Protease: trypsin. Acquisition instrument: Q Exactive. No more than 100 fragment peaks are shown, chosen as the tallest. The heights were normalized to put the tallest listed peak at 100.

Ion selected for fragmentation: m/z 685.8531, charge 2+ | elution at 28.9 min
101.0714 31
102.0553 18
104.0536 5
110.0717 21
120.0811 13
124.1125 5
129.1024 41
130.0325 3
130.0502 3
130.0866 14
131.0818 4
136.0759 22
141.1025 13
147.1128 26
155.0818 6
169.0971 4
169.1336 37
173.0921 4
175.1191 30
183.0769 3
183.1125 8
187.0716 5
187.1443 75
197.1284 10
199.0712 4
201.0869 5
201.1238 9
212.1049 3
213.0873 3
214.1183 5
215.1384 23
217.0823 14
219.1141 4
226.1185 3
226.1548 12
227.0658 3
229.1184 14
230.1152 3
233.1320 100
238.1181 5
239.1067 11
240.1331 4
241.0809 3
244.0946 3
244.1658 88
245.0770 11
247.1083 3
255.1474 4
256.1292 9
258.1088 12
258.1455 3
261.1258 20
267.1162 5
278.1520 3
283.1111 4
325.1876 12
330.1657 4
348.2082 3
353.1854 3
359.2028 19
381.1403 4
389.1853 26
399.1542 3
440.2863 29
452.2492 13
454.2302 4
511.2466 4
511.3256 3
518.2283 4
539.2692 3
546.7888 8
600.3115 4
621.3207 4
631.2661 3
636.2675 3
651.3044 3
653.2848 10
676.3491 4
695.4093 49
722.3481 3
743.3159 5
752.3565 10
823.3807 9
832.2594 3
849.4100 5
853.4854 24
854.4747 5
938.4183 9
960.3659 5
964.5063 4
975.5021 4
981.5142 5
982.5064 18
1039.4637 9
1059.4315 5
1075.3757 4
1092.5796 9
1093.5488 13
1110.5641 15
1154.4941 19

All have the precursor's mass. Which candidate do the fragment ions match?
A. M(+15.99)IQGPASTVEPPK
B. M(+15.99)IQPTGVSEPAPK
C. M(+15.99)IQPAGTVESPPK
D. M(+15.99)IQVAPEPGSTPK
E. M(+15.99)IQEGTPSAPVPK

E (M(+15.99)IQEGTPSAPVPK). Matched b and y ions per candidate: 6 for A, 6 for B, 6 for C, 6 for D and 10 for E.

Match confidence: high, 99%
Ions assigned: y_1+ = 147.1128, y_2+ = 244.1658, y_4+ = 440.2863, y_5+ = 511.3256, y_7+ = 695.4093, y_7++ = 348.2082, y_9+ = 853.4854, b_2+ = 261.1258, b_3+ = 389.1853, b_4+ = 518.2283, y_1-H2O+ = 129.1024, y_1-NH3+ = 130.0866, y_2-H2O+ = 226.1548, y_10-H2O+ = 964.5063, y_11-NH3+ = 1093.5488, y_11-H2O++ = 546.7888, b_2-CH4SO+ = 197.1284, b_3-CH4SO+ = 325.1876, b_4-CH4SO+ = 454.2302, a_2+ = 233.1320, int(GTP-H2O) = 238.1181, int(GTP) = 256.1292, int(PSAPV) = 452.2492, immonium Q = 101.0714, immonium E = 102.0553, immonium M = 104.0536